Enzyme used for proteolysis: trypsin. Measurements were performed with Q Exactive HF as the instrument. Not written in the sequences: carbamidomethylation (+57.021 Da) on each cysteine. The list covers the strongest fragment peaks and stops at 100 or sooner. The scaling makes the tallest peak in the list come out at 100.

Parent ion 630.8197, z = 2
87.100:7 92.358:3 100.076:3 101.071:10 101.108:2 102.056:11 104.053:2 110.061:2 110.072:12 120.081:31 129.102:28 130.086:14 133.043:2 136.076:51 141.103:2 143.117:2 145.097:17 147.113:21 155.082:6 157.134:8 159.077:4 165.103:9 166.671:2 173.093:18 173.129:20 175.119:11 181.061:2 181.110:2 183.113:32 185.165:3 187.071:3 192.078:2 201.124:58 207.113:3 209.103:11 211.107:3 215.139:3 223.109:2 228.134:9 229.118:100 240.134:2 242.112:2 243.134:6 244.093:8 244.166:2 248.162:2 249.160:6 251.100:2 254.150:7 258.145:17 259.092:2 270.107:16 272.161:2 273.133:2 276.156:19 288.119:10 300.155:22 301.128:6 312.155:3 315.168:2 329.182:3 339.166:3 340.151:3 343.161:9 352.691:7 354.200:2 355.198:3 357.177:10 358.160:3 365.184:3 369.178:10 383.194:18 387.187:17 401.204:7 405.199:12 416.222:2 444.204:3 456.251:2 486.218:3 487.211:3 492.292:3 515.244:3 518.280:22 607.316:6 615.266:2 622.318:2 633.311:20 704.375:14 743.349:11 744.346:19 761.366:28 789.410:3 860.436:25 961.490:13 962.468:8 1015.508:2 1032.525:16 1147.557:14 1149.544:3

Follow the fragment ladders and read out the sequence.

The neutral mass is 1259.625 Da for the 2+ precursor at m/z 630.8197.

For the y series, read from the C-terminus and start from water plus a proton (19.018):
y1 147.113: +128.095 = K
y2 276.156: +129.043 = E
y3 405.199: +129.043 = E
y4 518.280: +113.081 = L/I
y5 633.311: +115.031 = D
y6 761.366: +128.055 = Q
y7 860.436: +99.070 = V
y8 961.490: +101.054 = T
y9 1032.525: +71.035 = A
y10 1147.557: +115.032 = D
Mass difference, last y ion to MH+: 113.08 = L/I

The b ions, taken from the N-terminus, build up from a proton (1.007):
b2 229.118: +228.111 = a gap that may be D + L/I, or E + V, or M + P (this step gives no order)
b3 300.155: +71.037 = A
b4 401.204: +101.049 = T
b? 743.349: +342.145 = a gap of unknown composition

Peptide match LDATVQDLEEK; calc. mass 1259.625 Da. The steps do not tell L from I, so the letters chosen there are not shown by the ladders.

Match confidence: very high
Ion assignments: 229.118 [b2], 201.124 [a2], 761.366 [y6], 129.102 [y1-H2O], 860.436 [y7], 300.155 [b3], 518.280 [y4], 147.113 [y1], 633.311 [y5], 744.346 [y6-NH3], 276.156 [y2], 383.194 [b4-H2O], 173.093 [internal AT], 145.097 [internal AT-CO], 258.145 [y2-H2O], 387.187 [y3-H2O], 1032.525 [y9], 270.107 [internal DAT-H2O], 130.086 [y1-NH3], 1147.557 [y10], 961.490 [y8], 405.199 [y3], 743.349 [b7], 102.056 [imm. E], 101.071 [imm. Q], 357.177 [internal QDL], 288.119 [internal DAT], 343.161 [internal VQD], 228.134 [internal VQ], 244.093 [internal QD], 401.204 [b4], 243.134 [internal LE], 155.082 [internal AT-H2O], 159.077 [internal DA-CO], 358.160 [internal DLE], 215.139 [internal LE-CO], 486.218 [internal QDLE], 340.151 [internal DLE-H2O], 187.071 [internal DA], 211.107 [b2-H2O], 329.182 [internal TVQ], 1015.508 [y9-NH3], 259.092 [internal EE], 272.161 [a3], 101.108 [imm. K]